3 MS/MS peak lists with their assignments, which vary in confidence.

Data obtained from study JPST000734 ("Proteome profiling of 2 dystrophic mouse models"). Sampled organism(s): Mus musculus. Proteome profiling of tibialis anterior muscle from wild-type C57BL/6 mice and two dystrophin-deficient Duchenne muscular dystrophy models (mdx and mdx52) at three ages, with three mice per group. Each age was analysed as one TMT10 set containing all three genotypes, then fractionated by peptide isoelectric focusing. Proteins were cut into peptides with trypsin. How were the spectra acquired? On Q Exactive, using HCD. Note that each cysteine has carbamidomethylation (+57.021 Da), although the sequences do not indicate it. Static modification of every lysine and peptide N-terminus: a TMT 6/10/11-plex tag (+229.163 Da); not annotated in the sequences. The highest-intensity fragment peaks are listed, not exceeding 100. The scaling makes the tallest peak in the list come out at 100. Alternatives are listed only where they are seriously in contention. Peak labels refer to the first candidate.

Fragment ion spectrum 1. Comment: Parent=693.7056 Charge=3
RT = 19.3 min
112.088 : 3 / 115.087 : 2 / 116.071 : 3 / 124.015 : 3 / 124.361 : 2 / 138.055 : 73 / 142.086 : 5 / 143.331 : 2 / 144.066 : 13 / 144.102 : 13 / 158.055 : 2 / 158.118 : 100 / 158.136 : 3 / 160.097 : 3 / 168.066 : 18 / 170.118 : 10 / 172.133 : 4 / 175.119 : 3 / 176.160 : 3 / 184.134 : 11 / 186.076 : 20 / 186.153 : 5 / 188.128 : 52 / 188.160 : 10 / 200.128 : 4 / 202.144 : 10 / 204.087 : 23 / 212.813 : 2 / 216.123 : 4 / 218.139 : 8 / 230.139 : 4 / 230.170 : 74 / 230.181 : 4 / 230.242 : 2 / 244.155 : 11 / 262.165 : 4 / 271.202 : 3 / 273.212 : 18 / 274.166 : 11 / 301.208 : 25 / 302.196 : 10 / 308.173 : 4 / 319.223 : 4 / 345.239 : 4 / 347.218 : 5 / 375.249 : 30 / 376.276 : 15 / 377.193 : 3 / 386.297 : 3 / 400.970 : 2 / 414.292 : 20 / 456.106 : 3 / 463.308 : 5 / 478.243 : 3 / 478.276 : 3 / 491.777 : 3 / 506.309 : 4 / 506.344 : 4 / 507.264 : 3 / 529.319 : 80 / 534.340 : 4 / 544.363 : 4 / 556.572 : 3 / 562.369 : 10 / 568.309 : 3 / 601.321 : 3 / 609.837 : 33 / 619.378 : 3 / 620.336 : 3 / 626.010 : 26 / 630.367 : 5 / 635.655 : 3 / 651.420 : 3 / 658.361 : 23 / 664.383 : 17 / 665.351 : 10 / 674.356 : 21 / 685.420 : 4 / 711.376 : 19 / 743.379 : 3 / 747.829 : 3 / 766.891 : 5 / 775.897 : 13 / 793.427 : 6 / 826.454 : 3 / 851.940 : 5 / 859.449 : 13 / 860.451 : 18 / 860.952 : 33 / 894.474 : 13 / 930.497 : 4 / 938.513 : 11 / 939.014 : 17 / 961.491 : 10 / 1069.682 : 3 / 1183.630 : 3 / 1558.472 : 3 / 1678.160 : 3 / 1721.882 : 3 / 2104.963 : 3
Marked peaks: 376.276 is y1 +K | 463.308 is y2 +S | 664.383 is y4 +SN | 793.427 is y5 +E | 894.474 is y6 +T | 609.837 is y9++ +PAR | 674.356 is y10++ +E | 301.208 is b1 +A | 414.292 is b2 +L | 529.319 is b3 +D | 658.361 is b4 +E | 826.454 is b6 +PA | 491.777 is b7++ +R | 601.321 is y9-NH3++ | 665.351 is y10-H2O++ | 273.212 is a1 | 386.297 is a2 | 630.367 is a4 | 138.055 is ox HexNAc fragment | 144.066 is ox HexNAc fragment | 168.066 is ox HexNAc-2H2O | 186.076 is ox HexNAc-H2O | 204.087 is ox HexNAc | 626.010 is Y0+++ | 938.513 is Y0++ | 112.088 is immonium R-NH3 | 230.170 is tag ion | 939.014 is Y0++ isotope
Suggested sequence: ALDEPARTESNSK plus O-linked sugar of composition HexNAc1 (+203.079 Da), site not determined (90%)
Neutral mass: 2078.095 Da

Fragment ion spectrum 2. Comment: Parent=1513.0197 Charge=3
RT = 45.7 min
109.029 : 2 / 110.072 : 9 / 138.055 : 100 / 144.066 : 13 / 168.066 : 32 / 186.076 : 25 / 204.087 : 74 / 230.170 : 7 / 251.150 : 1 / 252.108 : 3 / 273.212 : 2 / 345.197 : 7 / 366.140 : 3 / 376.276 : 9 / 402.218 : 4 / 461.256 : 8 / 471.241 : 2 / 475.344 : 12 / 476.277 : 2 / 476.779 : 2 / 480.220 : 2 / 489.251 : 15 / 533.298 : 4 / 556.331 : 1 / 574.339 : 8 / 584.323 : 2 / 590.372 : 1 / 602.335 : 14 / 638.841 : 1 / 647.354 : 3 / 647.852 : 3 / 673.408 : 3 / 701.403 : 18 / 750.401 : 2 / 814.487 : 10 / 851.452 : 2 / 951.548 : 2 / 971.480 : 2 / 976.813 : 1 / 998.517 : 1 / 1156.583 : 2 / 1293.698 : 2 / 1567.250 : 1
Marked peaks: nothing assigned
Suggested sequence: unidentified
Neutral mass: 4536.037 Da

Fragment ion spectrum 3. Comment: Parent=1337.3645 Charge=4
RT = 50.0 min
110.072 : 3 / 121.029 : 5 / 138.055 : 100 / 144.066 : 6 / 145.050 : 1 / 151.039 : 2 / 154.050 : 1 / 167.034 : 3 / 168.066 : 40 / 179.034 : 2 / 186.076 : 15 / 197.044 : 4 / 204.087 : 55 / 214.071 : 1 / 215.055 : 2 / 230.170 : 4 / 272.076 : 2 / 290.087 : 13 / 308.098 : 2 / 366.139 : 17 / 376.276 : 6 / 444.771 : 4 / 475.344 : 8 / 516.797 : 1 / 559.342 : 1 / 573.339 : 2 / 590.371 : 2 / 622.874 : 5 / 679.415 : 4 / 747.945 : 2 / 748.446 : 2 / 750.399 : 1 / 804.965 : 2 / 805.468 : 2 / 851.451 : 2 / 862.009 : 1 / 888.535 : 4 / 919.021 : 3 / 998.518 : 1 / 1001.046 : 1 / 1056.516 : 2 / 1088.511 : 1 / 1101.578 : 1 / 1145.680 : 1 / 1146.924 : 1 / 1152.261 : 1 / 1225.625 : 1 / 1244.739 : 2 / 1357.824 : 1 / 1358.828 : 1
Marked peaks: nothing assigned
Suggested sequence: no confident match
Neutral mass: 5345.429 Da